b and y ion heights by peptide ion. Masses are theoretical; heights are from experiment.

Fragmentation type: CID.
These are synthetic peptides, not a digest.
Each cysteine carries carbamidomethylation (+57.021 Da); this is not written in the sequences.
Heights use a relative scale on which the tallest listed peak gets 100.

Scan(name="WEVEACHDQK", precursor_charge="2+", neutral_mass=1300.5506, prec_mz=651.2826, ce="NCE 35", mzs=[275.171, 316.129, 390.198, 415.198, 444.187, 493.722, 514.201, 527.257, 544.240, 558.243, 578.230, 615.277, 687.288, 758.325, 775.308, 887.368, 912.367, 986.436, 1027.394, 1115.479, 1155.452], intensities=[23.3, 33.3, 10.0, 13.3, 3.3, 53.3, 6.7, 16.7, 20.0, 20.0, 10.0, 16.7, 23.3, 33.3, 3.3, 56.7, 23.3, 70.0, 100.0, 6.7, 20.0], ion=["y2", "b2", "y3", "b3", "y7++", "y8++", "b8++", "y4", "b4", "y9++", "b9++", "b5", "y5", "y6", "b6", "y7", "b7", "y8", "b8", "y9", "b9"])

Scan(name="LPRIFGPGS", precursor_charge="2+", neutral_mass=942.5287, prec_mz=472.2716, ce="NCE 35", mzs=[211.144, 260.124, 317.146, 367.245, 391.240, 415.730, 419.750, 464.214, 480.329, 577.298, 627.398, 684.419, 733.399, 830.452, 838.493], intensities=[8.0, 36.0, 52.0, 20.0, 20.0, 72.0, 64.0, 100.0, 16.0, 12.0, 80.0, 68.0, 16.0, 16.0, 8.0], ion=["b2", "y3", "y4", "b3", "b7++", "y8++", "b8++", "y5", "b4", "y6", "b5", "b6", "y7", "y8", "b8"])

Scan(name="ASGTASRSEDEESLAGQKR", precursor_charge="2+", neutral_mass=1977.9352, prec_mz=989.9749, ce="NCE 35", mzs=[481.712, 488.294, 559.331, 631.316, 672.415, 674.821, 752.871, 759.447, 847.390, 882.430, 888.490, 902.919, 910.940, 954.456, 962.417, 1017.532, 1091.460, 1132.559, 1220.503, 1261.602, 1307.535, 1348.634, 1491.656, 1676.736, 1804.831], intensities=[1.0, 4.0, 2.0, 4.0, 4.0, 2.0, 2.0, 20.0, 17.0, 3.0, 13.0, 1.0, 4.0, 4.0, 100.0, 72.0, 9.0, 15.0, 15.0, 2.0, 3.0, 6.0, 4.0, 2.0, 24.0], ion=["b10++", "y4", "y5", "b7", "y6", "y12++", "y13++", "y7", "b9", "y16++", "y8", "b18++", "y17++", "y18++", "b10", "y9", "b11", "y10", "b12", "y11", "b13", "y12", "b15", "b17", "b18"])

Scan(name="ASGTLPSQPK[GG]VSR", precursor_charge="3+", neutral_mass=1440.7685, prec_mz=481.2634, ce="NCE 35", mzs=[159.076, 262.151, 317.146, 350.709, 361.219, 414.738, 430.230, 458.254, 506.780, 563.322, 590.820, 603.357, 614.314, 634.336, 642.357, 685.873, 700.410, 742.373], intensities=[7.0, 2.0, 3.0, 44.0, 3.0, 3.0, 13.0, 8.0, 100.0, 25.0, 1.0, 2.0, 6.0, 6.0, 73.0, 14.0, 14.0, 3.0], ion=["b2", "y2", "b4", "y5++", "y3", "y6++", "b5", "y7++", "y8++", "y9++", "b11++", "y4", "b7", "b12++", "y11++", "y12++", "y5", "b8"])

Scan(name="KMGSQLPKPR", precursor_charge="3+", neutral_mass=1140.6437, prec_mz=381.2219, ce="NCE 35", mzs=[249.163, 272.172, 305.705, 369.735, 400.267, 404.196, 413.251, 441.761, 497.319, 507.282, 532.255, 610.404, 645.339], intensities=[11.0, 5.0, 1.0, 8.0, 2.0, 2.0, 3.0, 59.0, 34.0, 100.0, 6.0, 2.0, 2.0], ion=["y4++", "y2", "y5++", "y6++", "y3", "b4", "y7++", "y8++", "y4", "y9++", "b5", "y5", "b6"])

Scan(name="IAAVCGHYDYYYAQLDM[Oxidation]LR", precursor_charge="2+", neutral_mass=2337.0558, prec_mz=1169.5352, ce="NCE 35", mzs=[355.234, 435.238, 494.221, 515.265, 550.265, 572.286, 575.753, 594.790, 657.285, 663.349, 676.321, 709.345, 774.335, 791.408, 815.366, 862.445, 872.408, 883.896, 894.906, 912.406, 952.420, 987.435, 992.422, 1025.508, 1041.956, 1077.475, 1082.479, 1112.993, 1150.499, 1188.572, 1313.562, 1351.635, 1466.662, 1476.625, 1547.662, 1629.725, 1675.721, 1766.784, 1788.805, 1823.806, 1903.832, 1983.836], intensities=[3.0, 24.0, 2.0, 6.0, 12.0, 5.0, 4.0, 2.0, 2.0, 18.0, 4.0, 59.0, 12.0, 25.0, 4.0, 58.0, 69.0, 17.0, 12.0, 18.0, 4.0, 98.0, 52.0, 58.0, 50.0, 79.0, 7.0, 32.0, 71.0, 67.0, 76.0, 100.0, 100.0, 59.0, 59.0, 98.0, 34.0, 25.0, 24.0, 48.0, 63.0, 29.0], ion=["b4", "y3", "b9++", "b5", "y4", "b6", "b10++", "y9++", "b11++", "y5", "y10++", "b7", "b13++", "y6", "y12++", "y7", "b8", "y13++", "b15++", "y14++", "b16++", "b9", "y15++", "y8", "y16++", "y17++", "b18++", "y18++", "b10", "y9", "b11", "y10", "y11", "b12", "b13", "y12", "b14", "y13", "b15", "y14", "b16", "y15"])

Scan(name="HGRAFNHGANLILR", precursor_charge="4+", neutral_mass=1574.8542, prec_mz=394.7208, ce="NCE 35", mzs=[175.119, 176.098, 201.147, 228.451, 257.689, 274.137, 288.203, 293.144, 314.711, 316.823, 342.172, 350.229, 351.189, 354.837, 378.740, 385.552, 401.287, 409.232, 410.702, 430.227, 439.212, 447.269, 461.265, 474.731, 480.272, 514.371, 531.752, 588.294, 628.414, 644.837, 683.337, 699.451], intensities=[10.0, 1.0, 3.0, 2.0, 3.0, 16.0, 79.0, 49.0, 4.0, 46.0, 6.0, 1.0, 1.0, 74.0, 4.0, 2.0, 51.0, 5.0, 21.0, 4.0, 16.0, 1.0, 2.0, 20.0, 7.0, 19.0, 100.0, 34.0, 22.0, 3.0, 2.0, 2.0], ion=["y1", "b3++", "y3++", "b6+++", "y4++", "b7+++", "y2", "b8+++", "y5++", "b9+++", "b6++", "y6++", "b3", "b10+++", "y7++", "y10+++", "y3", "y11+++", "b7++", "b12+++", "b8++", "y8++", "y12+++", "b9++", "y13+++", "y4", "b10++", "b11++", "y5", "b12++", "b6", "y6"])

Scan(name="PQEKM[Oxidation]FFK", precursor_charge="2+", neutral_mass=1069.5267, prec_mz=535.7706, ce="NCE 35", mzs=[226.119, 294.181, 315.649, 355.161, 389.184, 423.215, 441.250, 462.718, 483.256, 487.244, 588.285, 630.292, 716.380, 777.360, 845.423, 924.428, 973.481], intensities=[41.0, 10.3, 1.3, 26.9, 7.7, 2.6, 14.1, 15.4, 14.1, 26.9, 16.7, 6.4, 32.1, 15.4, 100.0, 50.0, 9.0], ion=["b2", "y2", "b5++", "b3", "b6++", "y6++", "y3", "b7++", "b4", "y7++", "y4", "b5", "y5", "b6", "y6", "b7", "y7"])

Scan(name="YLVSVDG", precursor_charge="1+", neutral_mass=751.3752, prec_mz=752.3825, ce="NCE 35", mzs=[277.155, 290.135, 376.223, 377.167, 463.255, 476.235, 562.324, 589.319, 677.350], intensities=[12.5, 1.6, 20.3, 21.9, 43.8, 23.4, 79.7, 1.6, 100.0], ion=["b2", "y3", "b3", "y4", "b4", "y5", "b5", "y6", "b6"])

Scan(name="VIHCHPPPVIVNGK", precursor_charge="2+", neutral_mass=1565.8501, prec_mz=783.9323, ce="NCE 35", mzs=[318.177, 350.219, 363.729, 417.246, 460.782, 510.249, 519.271, 529.311, 530.330, 575.813, 609.327, 625.347, 629.398, 647.308, 677.856, 682.369, 710.880, 726.451, 734.398, 744.361, 823.504, 841.414, 920.556, 938.466, 1037.535, 1057.615, 1150.619, 1217.646, 1249.687, 1354.705, 1363.730, 1420.752], intensities=[4.0, 7.0, 1.0, 7.0, 2.0, 9.0, 4.0, 3.0, 7.0, 28.0, 4.0, 4.0, 5.0, 45.0, 28.0, 8.0, 10.0, 7.0, 7.0, 5.0, 9.0, 2.0, 100.0, 1.0, 11.0, 19.0, 17.0, 4.0, 11.0, 2.0, 5.0, 2.0], ion=["y3", "b3", "y7++", "y4", "y9++", "b4", "b9++", "y10++", "y5", "b10++", "y11++", "b11++", "y6", "b5", "y12++", "b12++", "b13++", "y7", "y13++", "b6", "y8", "b7", "y9", "b8", "b9", "y10", "b10", "y11", "b11", "y12", "b12", "b13"])

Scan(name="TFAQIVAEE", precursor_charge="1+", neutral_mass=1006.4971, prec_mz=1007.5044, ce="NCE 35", mzs=[448.219, 560.293, 561.303, 660.372, 688.351, 731.409, 759.388, 860.451], intensities=[6.0, 3.0, 15.0, 36.0, 5.0, 37.0, 8.0, 100.0], ion=["b4", "y5", "b5", "b6", "y6", "b7", "y7", "b8"])

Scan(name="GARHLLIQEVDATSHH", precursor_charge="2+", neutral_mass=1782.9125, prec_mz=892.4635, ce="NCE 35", mzs=[285.167, 293.136, 380.168, 481.215, 509.793, 512.228, 535.310, 552.253, 568.770, 616.841, 648.394, 652.359, 667.279, 681.854, 702.883, 746.399, 750.384, 761.478, 766.348, 814.929, 828.434, 863.953, 1018.579, 1023.449, 1117.648, 1136.533, 1232.675, 1249.617, 1303.712, 1362.701, 1404.759, 1491.791, 1499.760, 1628.850], intensities=[2.0, 2.0, 6.0, 5.0, 2.0, 2.0, 7.0, 36.0, 1.0, 6.0, 13.0, 5.0, 8.0, 3.0, 7.0, 10.0, 2.0, 30.0, 9.0, 94.0, 9.0, 4.0, 21.0, 7.0, 22.0, 11.0, 100.0, 4.0, 14.0, 2.0, 14.0, 16.0, 5.0, 27.0], ion=["b3", "y2", "y3", "y4", "b9++", "y9++", "b5", "y5", "y10++", "b11++", "b6", "b12++", "y6", "y12++", "b13++", "b14++", "y13++", "b7", "y7", "b15++", "y14++", "y15++", "b9", "y9", "b10", "y10", "b11", "y11", "b12", "y12", "b13", "b14", "y13", "b15"])

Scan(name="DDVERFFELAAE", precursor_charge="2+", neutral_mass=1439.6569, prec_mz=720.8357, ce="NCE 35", mzs=[219.098, 290.135, 330.130, 403.219, 532.261, 576.272, 605.809, 611.791, 615.273, 647.309, 679.330, 762.342, 909.410, 982.499, 1038.453, 1111.542, 1151.537, 1222.574, 1293.611], intensities=[4.0, 5.0, 1.0, 5.0, 6.0, 9.0, 1.0, 59.0, 3.0, 100.0, 3.0, 3.0, 10.0, 1.0, 11.0, 2.0, 21.0, 28.0, 4.0], ion=["y2", "y3", "b3", "y4", "y5", "b9++", "y10++", "b10++", "b5", "b11++", "y6", "b6", "b7", "y8", "b8", "y9", "b9", "b10", "b11"])